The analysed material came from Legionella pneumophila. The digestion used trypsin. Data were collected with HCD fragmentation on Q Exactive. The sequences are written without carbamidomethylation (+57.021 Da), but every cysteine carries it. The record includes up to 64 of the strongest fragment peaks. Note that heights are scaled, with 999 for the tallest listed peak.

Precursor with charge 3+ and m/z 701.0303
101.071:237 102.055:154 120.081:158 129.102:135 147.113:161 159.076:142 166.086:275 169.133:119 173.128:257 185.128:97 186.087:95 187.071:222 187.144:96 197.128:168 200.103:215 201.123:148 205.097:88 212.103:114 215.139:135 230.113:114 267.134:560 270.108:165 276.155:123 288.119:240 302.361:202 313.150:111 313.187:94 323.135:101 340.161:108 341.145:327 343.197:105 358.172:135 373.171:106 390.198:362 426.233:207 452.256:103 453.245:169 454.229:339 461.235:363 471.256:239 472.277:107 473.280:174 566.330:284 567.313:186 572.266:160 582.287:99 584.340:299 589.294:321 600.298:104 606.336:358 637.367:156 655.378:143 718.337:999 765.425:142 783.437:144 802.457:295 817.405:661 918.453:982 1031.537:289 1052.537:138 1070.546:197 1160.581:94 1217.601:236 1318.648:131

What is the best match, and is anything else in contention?
QGTAILAQTGELTVEQANEK, probability 0.99

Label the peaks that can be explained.
  147.113 y1
  276.155 y2
  390.198 y3
  461.235 y4
  589.294 y5
  718.337 y6
  817.405 y7
  918.453 y8
  1031.537 y9
  1160.581 y10
  1217.601 y11
  1318.648 y12
  186.087 b2
  358.172 b4
  471.256 b5
  584.340 b6
  655.378 b7
  783.437 b8
  1070.546 b11
  129.102 y1-H2O
  373.171 y3-NH3
  572.266 y5-NH3
  600.298 y11-H2O 2+
  270.108 b3-NH3
  340.161 b4-H2O
  341.145 b4-NH3
  453.245 b5-H2O
  454.229 b5-NH3
  566.330 b6-H2O
  567.313 b6-NH3
  637.367 b7-H2O
  765.425 b8-H2O
  1052.537 b11-H2O
  101.071 a1
  159.076 int. GT
  173.128 int. TV-CO
  185.128 int. AI
  187.071 int. GE
  187.144 int. LT-CO
  197.128 int. LT-H2O
  200.103 int. AQ
  201.123 int. TV
  212.103 int. QT-H2O
  215.139 int. LT
  230.113 int. QT
  288.119 int. TGE
  313.187 int. LAQ
  343.197 int. GTAI
  102.055 imm. E

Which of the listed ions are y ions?
y1, y2, y3, y4, y5, y6, y7, y8, y9, y10, y11 and y12.

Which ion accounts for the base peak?
The signal at m/z 718.337 corresponds to y6, namely the last 6 residues (EQANEK), charge 1+.

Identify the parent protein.
ABC transporter substrate-binding protein (JBJ86_14380, A0AAN5T1Y5), residues 82 to 101; the same sequence is also encoded elsewhere (other genes: 1).

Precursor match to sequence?
Calc. m/z 701.0306, error -0.4 ppm.